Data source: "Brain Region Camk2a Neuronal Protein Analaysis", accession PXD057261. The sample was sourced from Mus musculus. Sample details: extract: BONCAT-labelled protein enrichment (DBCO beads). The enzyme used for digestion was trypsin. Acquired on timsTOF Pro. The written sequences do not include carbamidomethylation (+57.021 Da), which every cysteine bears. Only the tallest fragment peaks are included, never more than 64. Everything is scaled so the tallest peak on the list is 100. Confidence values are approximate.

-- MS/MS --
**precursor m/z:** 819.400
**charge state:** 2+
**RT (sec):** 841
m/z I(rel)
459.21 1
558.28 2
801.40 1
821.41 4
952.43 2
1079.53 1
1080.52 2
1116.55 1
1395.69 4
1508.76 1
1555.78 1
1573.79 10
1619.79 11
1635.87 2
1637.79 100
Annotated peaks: 952.43 is y8, 1080.52 is y9 +K, 1395.69 is y12 +SEV, 1508.76 is y13 +L, 459.21 is b4, 558.28 is b5 +V, 801.40 is b7 +KD, 1116.55 is b10 +SLD, 1637.79 is p
Sequence: ELSEVKDSLDM(ox)EVK (very likely)
Modified residues: oxidation on M11 | Formula: C68H116N16O28S | Theoretical neutral mass: 1636.7866 Da | Intensity explained: 80% | Stretches of unproven order: S3-E4, S8-D10, M11-K14